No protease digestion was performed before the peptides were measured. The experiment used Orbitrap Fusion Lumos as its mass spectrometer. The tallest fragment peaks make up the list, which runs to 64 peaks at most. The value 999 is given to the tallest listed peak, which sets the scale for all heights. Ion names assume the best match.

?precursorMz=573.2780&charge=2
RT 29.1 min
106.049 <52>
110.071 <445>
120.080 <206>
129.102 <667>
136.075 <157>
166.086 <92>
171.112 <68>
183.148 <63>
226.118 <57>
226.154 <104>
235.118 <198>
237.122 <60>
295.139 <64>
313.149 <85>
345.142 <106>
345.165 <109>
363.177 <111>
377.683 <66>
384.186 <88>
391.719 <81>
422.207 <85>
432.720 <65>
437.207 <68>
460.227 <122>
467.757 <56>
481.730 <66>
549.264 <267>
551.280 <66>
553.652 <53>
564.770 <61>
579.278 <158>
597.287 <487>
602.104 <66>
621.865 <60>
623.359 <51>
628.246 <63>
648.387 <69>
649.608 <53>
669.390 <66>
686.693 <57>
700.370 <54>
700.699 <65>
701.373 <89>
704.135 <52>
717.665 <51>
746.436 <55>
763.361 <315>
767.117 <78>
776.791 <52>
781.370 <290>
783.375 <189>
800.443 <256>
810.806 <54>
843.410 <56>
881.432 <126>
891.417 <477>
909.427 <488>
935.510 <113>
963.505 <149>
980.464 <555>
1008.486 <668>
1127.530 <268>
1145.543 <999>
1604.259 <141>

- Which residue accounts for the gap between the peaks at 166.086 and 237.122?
  It works out to 71.036, which fits alanine (A) (residue mass 71.037).

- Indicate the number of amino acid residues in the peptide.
  10 residues.

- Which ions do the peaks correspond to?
  - 166.086: y1 +F
- 237.122: y2 +A
- 549.264: y5 +PSQ
- 783.375: y7 +PH
- 1008.486: y9 +PQ
- 235.118: b2 +HP
- 363.177: b3 +Q
- 460.227: b4 +P
- 597.287: b5 +H
- 781.370: b7 +PS
- 909.427: b8 +Q
- 980.464: b9 +A
- 345.165: b3-H2O
- 579.278: b5-H2O
- 763.361: b7-H2O
- 891.417: b8-H2O
- 481.730: b9-H2O^2
- 881.432: a8
- 1145.543: parent
- 226.118: int(PQ)
- 295.139: int(PSQ-H2O)
- 313.149: int(PSQ)
- 384.186: int(PSQA)
- 110.071: imm(H)
- 120.080: imm(F)

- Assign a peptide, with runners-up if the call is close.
  HPQPHPSQAF
P(correct): 99%

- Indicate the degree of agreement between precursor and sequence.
  Against the calculated m/z of 573.2780, the error is 0.0 ppm.

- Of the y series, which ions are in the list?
  y1, y2, y5, y7 and y9.

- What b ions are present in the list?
  b2, b3, b4, b5, b7, b8 and b9.